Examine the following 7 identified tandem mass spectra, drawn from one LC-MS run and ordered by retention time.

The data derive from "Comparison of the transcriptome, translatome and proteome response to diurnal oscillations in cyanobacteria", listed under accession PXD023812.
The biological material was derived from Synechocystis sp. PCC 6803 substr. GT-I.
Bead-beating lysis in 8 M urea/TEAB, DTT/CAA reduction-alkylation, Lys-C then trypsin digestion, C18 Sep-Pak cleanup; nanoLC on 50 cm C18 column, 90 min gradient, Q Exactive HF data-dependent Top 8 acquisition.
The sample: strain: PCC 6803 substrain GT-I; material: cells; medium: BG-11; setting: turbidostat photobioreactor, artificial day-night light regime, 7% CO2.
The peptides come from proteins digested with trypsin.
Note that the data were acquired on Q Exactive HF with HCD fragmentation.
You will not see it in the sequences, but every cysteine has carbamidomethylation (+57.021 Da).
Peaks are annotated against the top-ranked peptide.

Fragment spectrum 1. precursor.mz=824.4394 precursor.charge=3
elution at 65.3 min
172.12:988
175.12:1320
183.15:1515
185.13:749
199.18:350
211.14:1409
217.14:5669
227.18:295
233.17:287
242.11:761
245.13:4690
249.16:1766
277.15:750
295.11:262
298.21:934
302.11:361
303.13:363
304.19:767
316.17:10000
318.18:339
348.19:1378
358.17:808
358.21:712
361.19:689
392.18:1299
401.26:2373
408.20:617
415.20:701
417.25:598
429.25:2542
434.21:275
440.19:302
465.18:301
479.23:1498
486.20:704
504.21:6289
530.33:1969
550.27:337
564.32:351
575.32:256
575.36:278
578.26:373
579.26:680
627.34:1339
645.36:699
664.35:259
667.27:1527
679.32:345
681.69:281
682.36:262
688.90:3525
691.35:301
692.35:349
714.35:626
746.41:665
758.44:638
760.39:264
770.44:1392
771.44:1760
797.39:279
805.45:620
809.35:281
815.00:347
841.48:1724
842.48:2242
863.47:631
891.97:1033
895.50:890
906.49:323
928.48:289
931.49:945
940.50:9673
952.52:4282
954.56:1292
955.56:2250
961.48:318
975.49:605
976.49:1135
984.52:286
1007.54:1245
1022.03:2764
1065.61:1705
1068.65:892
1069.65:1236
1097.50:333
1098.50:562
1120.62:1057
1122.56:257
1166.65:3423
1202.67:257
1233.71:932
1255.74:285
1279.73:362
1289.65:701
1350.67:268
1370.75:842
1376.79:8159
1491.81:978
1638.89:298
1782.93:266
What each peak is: 316.17 (b3) | 940.50 (y17^2+) | 1376.79 (y12) | 504.21 (internal PGSFD) | 217.14 (a2) | 245.13 (b2) | 952.52 (y8) | 688.90 (y12^2+) | 1166.65 (y10) | 1022.03 (y18^2+) | 429.25 (b4) | 401.26 (a4) | 530.33 (y4) | 1065.61 (y9) | 183.15 (internal PI-CO) | 211.14 (internal PI) | 348.19 (internal AIY) | 175.12 (y1) | 891.97 (y16^2+) | 1491.81 (y13) | 931.49 (y17-H2O^2+) | 298.21 (internal IAI) | 895.50 (y7) | 242.11 (internal PGS) | 185.13 (internal IA) | 645.36 (y5) | 746.41 (y13^2+) | 758.44 (y6) | 863.47 (y15^2+) | 417.25 (y3) | 1279.73 (y11) | 199.18 (internal II-CO) | 1638.89 (y14) | 227.18 (internal II) | 1782.93 (y16) | 575.32 (y10-NH3^2+)
Call: MIAIYPGSFDPITLGHLDIIER
Confidence in the match: almost certain, 99%
PTMs: none | Precursor error: +1.4 ppm | Bonds covered: 19 of 21 | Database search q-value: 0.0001 | Protein's organism: Synechocystis sp.
Apparently also in the isolation window: LYDWLIAPVANELK (2+, m/z 822.95): 277.15 (b2) | 392.18 (b3) | 578.26 (b4) | 691.35 (b5) | 770.44 (y7) | 841.48 (y8) | 954.56 (y9)

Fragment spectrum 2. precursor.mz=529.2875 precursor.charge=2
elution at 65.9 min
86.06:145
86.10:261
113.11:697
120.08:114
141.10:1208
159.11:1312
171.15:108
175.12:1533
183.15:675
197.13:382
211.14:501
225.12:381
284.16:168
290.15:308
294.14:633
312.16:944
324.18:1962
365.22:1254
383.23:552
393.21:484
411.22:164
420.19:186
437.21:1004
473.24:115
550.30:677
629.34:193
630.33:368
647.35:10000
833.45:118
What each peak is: 647.35 (y5) | 324.18 (y5^2+) | 175.12 (y1) | 437.21 (y3) | 312.16 (b3) | 550.30 (y4) | 183.15 (internal PL-CO) | 294.14 (b3-H2O) | 383.23 (a4) | 211.14 (internal PL) | 393.21 (b4-H2O) | 197.13 (a2) | 225.12 (b2) | 630.33 (y5-NH3) | 290.15 (y2) | 86.10 (imm. L/I) | 629.34 (y5-H2O) | 420.19 (y3-NH3) | 284.16 (a3) | 411.22 (b4) | 833.45 (y7) | 473.24 (internal PLFD) | 120.08 (imm. F)
Call: (pyro)-QLSVPLFDR
Confidence in the match: almost certain, 99%
PTMs: cyclisation to pyroglutamate on the N-terminus | Precursor error: +0.0 ppm | Bonds covered: 7 of 8 | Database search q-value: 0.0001 | Protein's organism: Synechocystis sp.

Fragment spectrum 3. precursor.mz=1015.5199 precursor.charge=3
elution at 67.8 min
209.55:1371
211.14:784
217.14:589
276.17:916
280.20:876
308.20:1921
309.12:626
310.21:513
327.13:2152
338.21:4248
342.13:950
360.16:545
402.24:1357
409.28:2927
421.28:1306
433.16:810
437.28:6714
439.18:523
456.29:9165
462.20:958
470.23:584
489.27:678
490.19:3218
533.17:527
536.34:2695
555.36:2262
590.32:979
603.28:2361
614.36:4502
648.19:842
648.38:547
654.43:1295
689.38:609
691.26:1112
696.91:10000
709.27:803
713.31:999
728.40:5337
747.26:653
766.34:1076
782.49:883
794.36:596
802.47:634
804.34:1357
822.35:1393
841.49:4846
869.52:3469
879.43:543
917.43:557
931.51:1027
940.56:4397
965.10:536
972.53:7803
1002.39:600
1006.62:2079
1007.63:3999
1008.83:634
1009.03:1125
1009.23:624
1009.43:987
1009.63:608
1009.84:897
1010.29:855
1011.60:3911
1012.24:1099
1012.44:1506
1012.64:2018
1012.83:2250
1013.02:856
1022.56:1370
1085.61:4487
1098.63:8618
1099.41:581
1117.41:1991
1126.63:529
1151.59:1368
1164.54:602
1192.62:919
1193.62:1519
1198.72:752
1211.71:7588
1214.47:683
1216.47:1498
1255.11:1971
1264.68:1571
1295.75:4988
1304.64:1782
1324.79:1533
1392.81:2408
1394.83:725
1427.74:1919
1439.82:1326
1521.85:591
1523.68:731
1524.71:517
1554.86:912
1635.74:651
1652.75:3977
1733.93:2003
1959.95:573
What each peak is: 696.91 (y12^2+) | 972.53 (y8) | 437.28 (b4) | 728.40 (y6) | 1295.75 (y11) | 841.49 (y7) | 614.36 (y5) | 1085.61 (y9) | 338.21 (b3) | 1652.75 (b14) | 409.28 (a4) | 536.34 (b5) | 1392.81 (y12) | 1733.93 (y15) | 1255.11 (y21^2+) | 308.20 (internal PPL) | 1304.64 (y22^2+) | 421.28 (internal PPLI) | 931.51 (y16^2+) | 342.13 (internal PDE) | 276.17 (y2) | 1009.84 (precursor-NH3^3+) | 1521.85 (y13) | 470.23 (internal KPDE) | 1959.95 (b17) | 648.38 (y11^2+) | 533.17 (internal DCEQ) | 439.18 (internal PDEP) | 310.21 (a3)
Call: (pyro)-QLLVVDCEQDKPDEPPLIMINPQITR
Confidence in the match: almost certain, 99%
PTMs: cyclisation to pyroglutamate on the N-terminus | Precursor error: +0.7 ppm | Bonds covered: 14 of 25 | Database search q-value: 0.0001 | Protein's organism: Synechocystis sp.

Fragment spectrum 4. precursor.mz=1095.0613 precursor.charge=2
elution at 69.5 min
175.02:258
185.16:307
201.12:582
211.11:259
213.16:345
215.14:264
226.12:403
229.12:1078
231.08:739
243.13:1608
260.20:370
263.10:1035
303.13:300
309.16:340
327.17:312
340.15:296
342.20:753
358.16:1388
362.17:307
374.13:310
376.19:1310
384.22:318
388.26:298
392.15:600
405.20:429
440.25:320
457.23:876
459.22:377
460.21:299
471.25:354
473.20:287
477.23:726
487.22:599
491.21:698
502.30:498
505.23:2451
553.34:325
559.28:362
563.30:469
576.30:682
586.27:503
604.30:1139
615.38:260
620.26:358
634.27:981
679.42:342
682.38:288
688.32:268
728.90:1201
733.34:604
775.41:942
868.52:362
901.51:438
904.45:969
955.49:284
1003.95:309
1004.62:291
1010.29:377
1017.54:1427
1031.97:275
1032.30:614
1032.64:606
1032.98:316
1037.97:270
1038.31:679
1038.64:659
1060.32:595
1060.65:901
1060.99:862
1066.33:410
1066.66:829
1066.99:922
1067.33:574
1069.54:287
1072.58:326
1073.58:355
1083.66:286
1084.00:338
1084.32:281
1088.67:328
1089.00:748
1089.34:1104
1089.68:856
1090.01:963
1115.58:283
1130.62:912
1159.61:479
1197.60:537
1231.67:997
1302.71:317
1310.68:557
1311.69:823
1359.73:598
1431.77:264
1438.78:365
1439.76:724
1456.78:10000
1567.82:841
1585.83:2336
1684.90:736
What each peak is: 1456.78 (y13) | 505.23 (b4) | 1585.83 (y14) | 243.13 (internal LE) | 1017.54 (y8) | 358.16 (internal DLE) | 376.19 (b3) | 728.90 (y13^2+) | 604.30 (b5) | 229.12 (internal DL) | 263.10 (b2) | 1231.67 (y10) | 904.45 (y7) | 775.41 (y6) | 1130.62 (y9) | 457.23 (internal DLEV) | 1567.82 (y14-H2O) | 342.20 (internal LEV) | 1684.90 (y15) | 477.23 (a4) | 1439.76 (y13-NH3) | 576.30 (a5) | 733.34 (b6) | 487.22 (b4-H2O) | 1359.73 (y12) | 201.12 (internal DL-CO) | 502.30 (y4) | 226.12 (internal PGA) | 260.20 (y2) | 1438.78 (y13-H2O) | 471.25 (internal LEVE) | 553.34 (internal PGATIL) | 440.25 (internal PGATI) | 1302.71 (y11) | 327.17 (internal PGAT) | 388.26 (y3) | 340.15 (internal DLE-H2O) | 215.14 (internal TI) | 615.38 (y5)
Call: FDLEVEPGATILECLNQIK
Confidence in the match: almost certain, 99%
PTMs: only the fixed ones | Precursor error: -0.2 ppm | Bonds covered: 16 of 18 | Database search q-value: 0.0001 | Protein's organism: Synechocystis sp.

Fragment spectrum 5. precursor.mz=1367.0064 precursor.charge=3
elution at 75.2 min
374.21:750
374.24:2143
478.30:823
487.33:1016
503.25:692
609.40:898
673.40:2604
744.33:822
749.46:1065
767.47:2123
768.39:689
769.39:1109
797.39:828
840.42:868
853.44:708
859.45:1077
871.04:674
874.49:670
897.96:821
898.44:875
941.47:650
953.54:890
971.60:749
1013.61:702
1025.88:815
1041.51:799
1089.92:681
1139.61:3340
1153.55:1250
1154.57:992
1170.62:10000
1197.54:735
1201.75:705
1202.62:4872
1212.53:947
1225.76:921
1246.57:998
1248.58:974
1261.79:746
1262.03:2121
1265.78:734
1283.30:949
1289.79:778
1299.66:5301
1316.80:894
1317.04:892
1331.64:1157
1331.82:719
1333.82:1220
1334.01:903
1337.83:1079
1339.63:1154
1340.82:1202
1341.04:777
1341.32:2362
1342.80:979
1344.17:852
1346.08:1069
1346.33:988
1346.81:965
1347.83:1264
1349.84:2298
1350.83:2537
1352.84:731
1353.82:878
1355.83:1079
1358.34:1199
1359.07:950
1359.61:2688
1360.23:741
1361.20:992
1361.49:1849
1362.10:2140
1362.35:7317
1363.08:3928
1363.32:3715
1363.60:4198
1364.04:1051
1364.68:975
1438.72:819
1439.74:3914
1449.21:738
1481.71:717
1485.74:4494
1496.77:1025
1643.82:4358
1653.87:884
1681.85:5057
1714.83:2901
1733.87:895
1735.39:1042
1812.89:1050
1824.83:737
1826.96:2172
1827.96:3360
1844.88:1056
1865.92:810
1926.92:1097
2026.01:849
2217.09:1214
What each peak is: 1170.62 (y10) | 1299.66 (y11) | 1485.74 (y12) | 1643.82 (y14) | 1139.61 (b11) | 1714.83 (y15) | 673.40 (y5) | 374.24 (y3) | 767.47 (b8) | 2217.09 (y19) | 749.46 (b8-H2O) | 487.33 (y4) | 609.40 (b6) | 953.54 (b9) | 478.30 (b5-H2O) | 1438.72 (b14) | 374.21 (internal PLY) | 503.25 (internal PLYE)
Call: VVTPVLSAWDAPSDPLSM(ox)PLYEAGTWEPAEAEWLINK
Confidence in the match: highly likely, 90%
PTMs: oxidation on M18 | Precursor error: +0.0 ppm | Bonds covered: 14 of 36 | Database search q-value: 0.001 | Protein's organism: Synechocystis sp.

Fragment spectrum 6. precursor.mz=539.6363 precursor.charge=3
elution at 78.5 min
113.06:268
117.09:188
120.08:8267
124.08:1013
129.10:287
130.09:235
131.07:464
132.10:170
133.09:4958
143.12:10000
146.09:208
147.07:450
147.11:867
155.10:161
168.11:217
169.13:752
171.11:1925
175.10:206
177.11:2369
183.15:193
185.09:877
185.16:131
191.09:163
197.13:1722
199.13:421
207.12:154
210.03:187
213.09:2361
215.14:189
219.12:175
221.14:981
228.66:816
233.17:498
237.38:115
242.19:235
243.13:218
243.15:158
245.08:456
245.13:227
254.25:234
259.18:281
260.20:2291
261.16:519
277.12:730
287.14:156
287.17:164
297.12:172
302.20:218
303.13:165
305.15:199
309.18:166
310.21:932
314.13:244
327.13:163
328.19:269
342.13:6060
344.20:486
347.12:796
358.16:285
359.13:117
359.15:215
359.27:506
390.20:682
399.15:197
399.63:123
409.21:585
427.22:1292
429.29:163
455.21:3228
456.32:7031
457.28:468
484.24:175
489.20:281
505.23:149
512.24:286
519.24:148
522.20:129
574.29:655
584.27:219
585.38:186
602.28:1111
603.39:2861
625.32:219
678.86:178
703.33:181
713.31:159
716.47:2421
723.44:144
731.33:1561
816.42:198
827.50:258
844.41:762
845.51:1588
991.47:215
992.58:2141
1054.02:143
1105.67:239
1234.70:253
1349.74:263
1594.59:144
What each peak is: 143.12 (a2) | 120.08 (imm. F) | 456.32 (y4) | 342.13 (internal PDE) | 455.21 (internal IPDE) | 603.39 (y5) | 716.47 (y6) | 213.09 (internal PD) | 260.20 (y2) | 992.58 (y8) | 171.11 (b2) | 197.13 (internal PV) | 845.51 (y7) | 731.33 (internal PDEIFE) | 602.28 (internal PDEIF) | 310.21 (internal PVL) | 185.09 (internal PD-CO) | 147.11 (y1) | 228.66 (y4^2+) | 169.13 (internal PV-CO) | 277.12 (internal FE) | 390.20 (internal EIF) | 261.16 (internal IF) | 359.27 (y3) | 233.17 (internal IF-CO) | 344.20 (internal FPV) | 457.28 (internal LFPV) | 245.08 (internal DE) | 129.10 (y1-H2O) | 512.24 (b5) | 358.16 (internal DEI) | 1349.74 (y11) | 827.50 (y7-H2O) | 1234.70 (y10) | 1105.67 (y9) | 130.09 (y1-NH3) | 242.19 (y2-H2O) | 245.13 (internal FP) | 625.32 (b6) | 243.13 (internal EI) | 302.20 (y5^2+) | 215.14 (internal EI-CO) | 484.24 (a5) | 505.23 (internal DEIF) | 519.24 (internal EIFE)
Call: GIPDEIFELFPVLK
Confidence in the match: almost certain, 99%
PTMs: none | Precursor error: +0.6 ppm | Bonds covered: 12 of 13 | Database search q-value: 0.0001 | Protein's organism: Synechocystis sp.

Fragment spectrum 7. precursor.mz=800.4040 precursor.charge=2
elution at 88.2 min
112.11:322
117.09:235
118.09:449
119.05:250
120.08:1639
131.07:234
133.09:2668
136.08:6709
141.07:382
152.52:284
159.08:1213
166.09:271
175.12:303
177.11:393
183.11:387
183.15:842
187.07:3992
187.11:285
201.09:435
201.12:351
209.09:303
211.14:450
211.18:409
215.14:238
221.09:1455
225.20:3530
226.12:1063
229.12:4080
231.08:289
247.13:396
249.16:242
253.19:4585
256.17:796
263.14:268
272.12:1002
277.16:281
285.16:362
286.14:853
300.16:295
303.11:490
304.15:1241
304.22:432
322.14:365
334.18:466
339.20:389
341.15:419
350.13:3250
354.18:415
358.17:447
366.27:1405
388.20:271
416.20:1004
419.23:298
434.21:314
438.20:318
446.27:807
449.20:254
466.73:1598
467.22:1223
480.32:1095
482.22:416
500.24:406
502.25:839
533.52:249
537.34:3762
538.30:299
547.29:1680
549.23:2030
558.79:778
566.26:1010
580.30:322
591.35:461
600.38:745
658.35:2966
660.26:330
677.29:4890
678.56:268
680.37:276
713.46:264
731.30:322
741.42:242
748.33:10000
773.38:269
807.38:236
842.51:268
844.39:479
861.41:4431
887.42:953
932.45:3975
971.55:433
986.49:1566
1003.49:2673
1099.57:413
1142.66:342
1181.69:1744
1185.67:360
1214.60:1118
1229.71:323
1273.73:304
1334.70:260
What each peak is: 748.33 (b7-NH3) | 136.08 (imm. Y) | 677.29 (b6-NH3) | 861.41 (b8-NH3) | 229.12 (y2-H2O) | 187.07 (internal GE) | 932.45 (b9-NH3) | 350.13 (internal YGE) | 1003.49 (b10-NH3) | 549.23 (b5-NH3) | 221.09 (internal YG) | 304.15 (y3) | 467.22 (y4) | 159.08 (internal GE-CO) | 226.12 (b2) | 566.26 (b5) | 286.14 (y3-H2O) | 256.17 (internal AIA) | 334.18 (internal LYG) | 118.09 (y1) | 341.15 (b3) | 354.18 (internal PQQ) | 247.13 (y2) | 580.30 (y5) | 438.20 (b4) | 209.09 (b2-NH3) | 538.30 (internal PQQAI) | 419.23 (internal AALY) | 277.16 (internal LY) | 449.20 (y4-H2O) | 249.16 (internal LY-CO)
Call: QPDPQQAIAALYGEV
Confidence in the match: almost certain, 99%
PTMs: none | Precursor error: -0.4 ppm | Bonds covered: 9 of 14 | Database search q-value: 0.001 | Protein's organism: Synechocystis sp.